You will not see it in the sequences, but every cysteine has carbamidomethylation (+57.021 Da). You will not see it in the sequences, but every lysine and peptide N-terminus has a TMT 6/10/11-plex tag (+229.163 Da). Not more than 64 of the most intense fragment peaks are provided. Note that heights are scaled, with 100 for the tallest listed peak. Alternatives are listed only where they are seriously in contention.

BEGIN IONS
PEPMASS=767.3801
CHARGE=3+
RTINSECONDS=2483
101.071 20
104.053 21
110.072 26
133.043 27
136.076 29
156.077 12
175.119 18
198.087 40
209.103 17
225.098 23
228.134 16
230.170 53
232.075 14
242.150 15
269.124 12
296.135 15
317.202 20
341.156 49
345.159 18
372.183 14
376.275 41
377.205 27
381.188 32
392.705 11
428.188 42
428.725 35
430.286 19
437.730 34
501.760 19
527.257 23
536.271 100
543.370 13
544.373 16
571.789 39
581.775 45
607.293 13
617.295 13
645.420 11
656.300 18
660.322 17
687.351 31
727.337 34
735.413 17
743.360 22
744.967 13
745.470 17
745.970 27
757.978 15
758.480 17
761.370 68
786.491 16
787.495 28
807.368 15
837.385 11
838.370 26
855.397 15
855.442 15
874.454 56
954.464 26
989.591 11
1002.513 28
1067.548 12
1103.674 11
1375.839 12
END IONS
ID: M[Oxidation]PADTLQCALVQAEVSHAN
Estimated confidence: 0.99
Mods: oxidation on M1
Elemental formula: C93[13C]4H159N26[15N]O33S2
Monoisotopic mass: 2299.1140 Da
Matched intensity: 42%
Backbone bonds with an ion: 13 of 18
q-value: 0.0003
Precursor neutral mass: 2299.118 Da
Termini: one end was not made by the enzyme
Matched peaks: b(5) = 761.370 | b(6) = 874.454 | tag ion = 230.170 | y(3) = 341.156 | y(4) = 428.188 | y(7) = 727.337 | b(7) = 1002.513 | C(cam) immonium = 133.043 | b(1) = 377.205 | y(8)-NH3 = 838.370 | H immonium = 110.072 | y(9) = 954.464 | y(5) = 527.257 | b(5)-H2O = 743.360 | M immonium = 104.053 | Q immonium = 101.071 | internal-CAL = 345.159 | y(6) = 656.300 | b(4) = 660.322 | y(8) = 855.397 | internal-SHA = 296.135 | y(10) = 1067.548 | y(8)-H2O = 837.385

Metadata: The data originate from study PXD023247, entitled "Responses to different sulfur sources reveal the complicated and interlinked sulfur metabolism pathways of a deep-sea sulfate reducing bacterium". Sample from Oceanidesulfovibrio marinus. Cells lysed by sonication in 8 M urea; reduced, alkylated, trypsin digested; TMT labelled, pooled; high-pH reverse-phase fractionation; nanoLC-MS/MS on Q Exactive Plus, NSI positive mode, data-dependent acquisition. Recorded for this sample: run type: fraction series; strain: CS1; material: cells. Digested with trypsin. The instrument in this experiment was Q Exactive Plus; ions were fragmented by HCD.